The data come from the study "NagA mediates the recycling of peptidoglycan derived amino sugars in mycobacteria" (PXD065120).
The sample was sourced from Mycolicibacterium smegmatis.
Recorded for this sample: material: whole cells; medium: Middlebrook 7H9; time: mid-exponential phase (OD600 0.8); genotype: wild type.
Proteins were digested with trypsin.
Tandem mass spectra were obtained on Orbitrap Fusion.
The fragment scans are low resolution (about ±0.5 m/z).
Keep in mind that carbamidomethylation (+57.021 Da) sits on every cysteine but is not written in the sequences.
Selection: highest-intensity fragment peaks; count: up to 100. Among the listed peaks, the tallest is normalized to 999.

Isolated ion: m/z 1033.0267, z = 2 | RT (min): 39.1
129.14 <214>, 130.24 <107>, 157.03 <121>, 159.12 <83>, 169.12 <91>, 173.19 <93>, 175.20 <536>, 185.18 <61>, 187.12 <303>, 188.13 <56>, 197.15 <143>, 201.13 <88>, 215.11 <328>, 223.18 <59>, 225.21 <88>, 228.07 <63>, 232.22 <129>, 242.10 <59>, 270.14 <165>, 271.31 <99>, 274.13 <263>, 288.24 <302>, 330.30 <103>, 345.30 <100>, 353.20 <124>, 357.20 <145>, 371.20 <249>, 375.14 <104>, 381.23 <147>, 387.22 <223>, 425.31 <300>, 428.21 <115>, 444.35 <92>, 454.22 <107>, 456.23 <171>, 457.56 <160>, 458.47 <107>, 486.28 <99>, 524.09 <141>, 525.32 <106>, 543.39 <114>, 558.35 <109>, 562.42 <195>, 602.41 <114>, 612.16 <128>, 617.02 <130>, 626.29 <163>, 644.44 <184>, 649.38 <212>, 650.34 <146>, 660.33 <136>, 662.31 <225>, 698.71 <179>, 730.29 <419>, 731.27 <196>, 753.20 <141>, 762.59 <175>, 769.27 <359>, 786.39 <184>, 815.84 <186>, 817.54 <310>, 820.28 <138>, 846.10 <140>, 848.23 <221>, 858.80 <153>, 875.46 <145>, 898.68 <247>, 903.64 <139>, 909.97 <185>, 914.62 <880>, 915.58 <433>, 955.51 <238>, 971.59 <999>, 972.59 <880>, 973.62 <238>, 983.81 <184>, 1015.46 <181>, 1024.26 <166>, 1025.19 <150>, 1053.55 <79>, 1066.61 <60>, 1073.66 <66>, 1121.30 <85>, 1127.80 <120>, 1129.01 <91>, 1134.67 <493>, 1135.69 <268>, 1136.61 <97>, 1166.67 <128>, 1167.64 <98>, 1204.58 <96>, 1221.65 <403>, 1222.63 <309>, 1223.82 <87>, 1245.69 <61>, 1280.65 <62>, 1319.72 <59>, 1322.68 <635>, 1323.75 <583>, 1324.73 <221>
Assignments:
175.20  y1
288.24  y2
425.31  y3
562.42  y4
649.38  y5
817.54  y7
914.62  y8
971.59  y9
1134.67  y10
1221.65  y11
1322.68  y12
898.68  y17 2+
270.14  b3
371.20  b4
428.21  b5
543.39  b6
644.44  b7
353.20  b4-H2O
626.29  b7-H2O
129.14  a2
242.10  a3
1066.61  a11
1024.26  p-H2O 2+
915.58  y8 iso1
1135.69  y10 iso1
1222.63  y11 iso1
1323.75  y12 iso1
Top hit: GVLTGDTVTSYGPPASHHLR - 0.99
Mods: none
Theoretical neutral mass: 2064.0389 Da
Precursor error: -0.0 ppm